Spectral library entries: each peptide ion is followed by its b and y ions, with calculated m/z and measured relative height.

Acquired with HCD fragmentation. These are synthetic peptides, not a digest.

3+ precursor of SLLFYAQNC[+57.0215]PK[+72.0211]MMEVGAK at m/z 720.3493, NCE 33
147.11|42 [y_1] 201.12|100 [b_2] 218.15|4 [y_2] 275.17|37 [y_3] 314.21|7 [b_3]
503.28|16 [y_5] 531.77|5 [y_9²⁺] 634.32|7 [y_6] 937.48|9 [b_8] 965.48|3 [y_8]
1062.53|14 [y_9]

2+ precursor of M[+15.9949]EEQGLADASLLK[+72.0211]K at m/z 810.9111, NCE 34
147.11|51 [y_1] 277.09|69 [b_2] 347.23|100 [y_2] 406.13|61 [b_3] 460.31|33 [y_3]
660.43|20 [y_5] 731.47|43 [y_6] 846.49|48 [y_7] 917.53|77 [y_8] 1087.64|43 [y_10]
1215.69|13 [y_11]

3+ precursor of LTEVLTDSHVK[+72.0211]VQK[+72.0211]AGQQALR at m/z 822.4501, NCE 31
175.12|65 [y_1] 215.14|98 [b_2] 288.20|11 [y_2] 344.18|67 [b_3] 359.24|17 [y_3]
443.25|40 [b_4] 472.27|9 [y_8²⁺] 487.30|18 [y_4] 536.30|6 [y_9²⁺] 585.83|1 [y_10²⁺]
615.36|14 [y_5] 648.35|6 [b_11²⁺] 672.38|98 [y_6] 697.88|1 [b_12²⁺] 735.43|3 [y_12²⁺]
743.42|98 [y_7] 803.95|15 [y_13²⁺] 847.47|37 [y_14²⁺] 859.44|4 [b_8] 861.97|5 [b_14²⁺]
904.98|4 [y_15²⁺] 926.00|2 [b_16²⁺] 943.53|64 [y_8] 955.51|55 [y_16²⁺] 996.50|6 [b_9]
1012.05|100 [y_17²⁺] 1054.06|3 [b_18²⁺] 1061.58|49 [y_18²⁺] 1071.59|53 [y_9] 1095.57|10 [b_10]
1126.11|59 [y_19²⁺] 1170.66|42 [y_10] 1176.63|12 [y_20²⁺] 1295.68|7 [b_11] 1370.78|57 [y_11]
1394.75|22 [b_12] 1469.84|20 [y_12] 1522.81|1 [b_13] 1910.01|1 [y_16]

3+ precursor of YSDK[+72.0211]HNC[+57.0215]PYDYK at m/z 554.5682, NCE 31
147.11|94 [y_1] 251.10|13 [b_2] 310.18|100 [y_2] 343.16|13 [y_5²⁺] 409.18|13 [b_6²⁺]
425.20|23 [y_3] 480.20|3 [y_7²⁺] 537.72|3 [b_8²⁺] 588.27|6 [y_4] 685.32|39 [y_5]
703.30|2 [b_5] 817.35|3 [b_6]

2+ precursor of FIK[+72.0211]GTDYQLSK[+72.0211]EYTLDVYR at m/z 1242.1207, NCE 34
175.12|66 [y_1] 261.16|12 [b_2] 338.18|39 [y_2] 437.25|95 [y_3] 461.28|41 [b_3]
552.28|48 [y_4] 665.36|20 [y_5] 766.41|41 [y_6] 929.47|69 [y_7] 1058.52|57 [y_8]
1258.63|52 [y_9] 1345.66|100 [y_10] 1458.75|87 [y_11] 1586.81|34 [y_12] 1749.87|33 [y_13]
1864.90|16 [y_14]